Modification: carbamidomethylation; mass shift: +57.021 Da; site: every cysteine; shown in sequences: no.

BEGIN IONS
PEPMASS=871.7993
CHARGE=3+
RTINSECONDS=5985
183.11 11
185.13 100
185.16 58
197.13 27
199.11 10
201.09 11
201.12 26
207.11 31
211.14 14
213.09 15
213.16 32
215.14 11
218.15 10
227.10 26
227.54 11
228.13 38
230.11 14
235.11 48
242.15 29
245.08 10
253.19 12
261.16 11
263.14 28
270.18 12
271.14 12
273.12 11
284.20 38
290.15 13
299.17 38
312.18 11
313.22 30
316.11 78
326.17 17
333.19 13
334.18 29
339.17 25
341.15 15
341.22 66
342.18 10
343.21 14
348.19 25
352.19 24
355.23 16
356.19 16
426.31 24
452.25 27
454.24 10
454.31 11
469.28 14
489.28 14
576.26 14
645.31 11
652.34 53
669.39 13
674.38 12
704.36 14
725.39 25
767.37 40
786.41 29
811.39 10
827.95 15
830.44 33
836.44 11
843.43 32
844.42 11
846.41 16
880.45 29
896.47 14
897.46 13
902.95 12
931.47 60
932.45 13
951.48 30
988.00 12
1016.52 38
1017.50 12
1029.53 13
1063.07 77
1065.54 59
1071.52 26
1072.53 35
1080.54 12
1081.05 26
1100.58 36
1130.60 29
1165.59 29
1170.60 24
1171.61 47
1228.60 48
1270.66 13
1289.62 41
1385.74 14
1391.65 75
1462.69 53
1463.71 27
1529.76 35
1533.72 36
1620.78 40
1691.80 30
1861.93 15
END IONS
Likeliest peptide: IAVGIQGIGLASAAYYNALDYAKDR
Confidence in the match: 90%
PTMs: none; Calculated monoisotopic mass: 2612.3599 Da; Precursor error: +6.2 ppm; Intensity explained: 46%; Taxon: Myxococcus xanthus; Measured neutral mass: 2612.376 Da
Ions assigned: 185.13 -> b2; 228.13 -> AVG internal; 230.11 -> ASA internal; 242.15 -> GLA internal; 270.18 -> VGI internal; 273.12 -> y2-NH3; 284.20 -> b3; 290.15 -> y2; 299.17 -> GIQ internal; 313.22 -> a4; 341.22 -> b4; 355.23 -> IGLA internal; 356.19 -> GIQG internal; 426.31 -> a5; 454.31 -> b5; 489.28 -> y4; 652.34 -> y5; 767.37 -> y6; 846.41 -> y15^2; 880.45 -> y7; 902.95 -> y16^2; 931.47 -> y17^2; 951.48 -> y8; 988.00 -> y18^2; 1016.52 -> y19^2; 1065.54 -> y9; 1071.52 -> y20-H2O^2; 1080.54 -> y20^2; 1081.05 -> y20^2 isotope; 1165.59 -> y22^2; 1228.60 -> y10; 1391.65 -> y11; 1462.69 -> y12; 1533.72 -> y13; 1620.78 -> y14; 1691.80 -> y15; 1861.93 -> y17

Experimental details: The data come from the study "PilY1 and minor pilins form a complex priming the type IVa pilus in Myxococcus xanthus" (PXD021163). The biological source of the sample is Myxococcus xanthus DK 1622. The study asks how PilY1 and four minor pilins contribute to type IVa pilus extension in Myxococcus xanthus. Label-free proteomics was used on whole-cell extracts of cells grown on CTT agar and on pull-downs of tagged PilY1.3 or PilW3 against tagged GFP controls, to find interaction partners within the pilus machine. Sample details: strain: DK1622 derivative. The peptides result from digestion with trypsin. Data acquired on Q Exactive.